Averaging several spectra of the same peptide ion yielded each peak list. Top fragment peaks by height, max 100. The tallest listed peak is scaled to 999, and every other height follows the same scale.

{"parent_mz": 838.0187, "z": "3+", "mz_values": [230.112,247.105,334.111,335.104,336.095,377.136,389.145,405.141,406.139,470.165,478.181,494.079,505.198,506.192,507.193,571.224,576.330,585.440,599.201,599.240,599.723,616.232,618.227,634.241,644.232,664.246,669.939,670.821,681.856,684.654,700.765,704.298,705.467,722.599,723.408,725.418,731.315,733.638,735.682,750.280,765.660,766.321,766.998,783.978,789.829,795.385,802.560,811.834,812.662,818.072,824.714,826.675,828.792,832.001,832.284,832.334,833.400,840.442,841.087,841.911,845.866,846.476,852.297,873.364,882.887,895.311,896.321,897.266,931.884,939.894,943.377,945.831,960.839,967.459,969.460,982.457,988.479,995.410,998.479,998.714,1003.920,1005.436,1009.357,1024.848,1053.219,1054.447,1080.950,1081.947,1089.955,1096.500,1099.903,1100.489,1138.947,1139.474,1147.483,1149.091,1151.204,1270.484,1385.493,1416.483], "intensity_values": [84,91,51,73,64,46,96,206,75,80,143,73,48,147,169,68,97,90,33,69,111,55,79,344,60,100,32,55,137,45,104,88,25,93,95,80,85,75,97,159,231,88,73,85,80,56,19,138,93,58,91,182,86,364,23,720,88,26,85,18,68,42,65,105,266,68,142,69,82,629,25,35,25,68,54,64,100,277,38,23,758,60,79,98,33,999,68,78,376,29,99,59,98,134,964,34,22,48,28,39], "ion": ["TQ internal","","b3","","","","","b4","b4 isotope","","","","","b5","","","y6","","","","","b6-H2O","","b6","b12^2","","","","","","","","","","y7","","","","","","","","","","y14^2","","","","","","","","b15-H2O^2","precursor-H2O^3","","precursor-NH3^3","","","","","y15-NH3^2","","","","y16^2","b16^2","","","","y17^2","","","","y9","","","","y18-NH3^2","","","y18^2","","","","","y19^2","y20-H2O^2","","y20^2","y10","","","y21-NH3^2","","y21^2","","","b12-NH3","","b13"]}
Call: SMDATQNGQ(+0.98)THDEEEDFGTGTIK
Assignment confidence: 0.55
Lower-ranked matches: SMDATQN(+0.98)GQTHDEEEDFGTGTIK [0.40]

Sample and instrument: The sample under study is from Zea mays. Fragmentation: CID.